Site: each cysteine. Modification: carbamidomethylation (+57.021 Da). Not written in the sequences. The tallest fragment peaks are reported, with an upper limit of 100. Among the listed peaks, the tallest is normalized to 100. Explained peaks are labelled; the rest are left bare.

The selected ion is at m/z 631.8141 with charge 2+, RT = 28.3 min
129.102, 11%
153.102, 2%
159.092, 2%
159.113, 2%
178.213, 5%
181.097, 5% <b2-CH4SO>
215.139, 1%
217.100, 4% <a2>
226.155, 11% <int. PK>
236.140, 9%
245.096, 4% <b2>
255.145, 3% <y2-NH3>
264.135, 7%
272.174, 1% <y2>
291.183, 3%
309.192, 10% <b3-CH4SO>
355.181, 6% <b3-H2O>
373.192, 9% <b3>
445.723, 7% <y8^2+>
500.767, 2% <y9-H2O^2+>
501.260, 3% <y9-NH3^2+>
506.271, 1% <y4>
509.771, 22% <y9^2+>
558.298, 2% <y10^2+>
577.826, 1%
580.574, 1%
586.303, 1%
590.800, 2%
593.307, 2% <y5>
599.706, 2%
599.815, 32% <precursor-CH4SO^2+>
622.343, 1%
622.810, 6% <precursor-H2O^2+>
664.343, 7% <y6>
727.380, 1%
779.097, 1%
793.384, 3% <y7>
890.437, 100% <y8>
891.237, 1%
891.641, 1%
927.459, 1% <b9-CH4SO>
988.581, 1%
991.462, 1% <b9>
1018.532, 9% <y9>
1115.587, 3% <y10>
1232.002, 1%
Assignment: M(ox)PKPEASFSPR, probability 99%
Modified residues: oxidation on M1 | Formula: C55H87N15O17S | Calculated mass: 1261.6125 Da | Precursor mass error: +0.9 ppm | Measured neutral mass: 1261.614 Da

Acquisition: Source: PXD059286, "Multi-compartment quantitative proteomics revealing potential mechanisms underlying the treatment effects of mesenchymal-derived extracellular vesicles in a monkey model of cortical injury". The sample derives from Macaca mulatta. Digestion was done with trypsin. Setup: Orbitrap Fusion Lumos, HCD.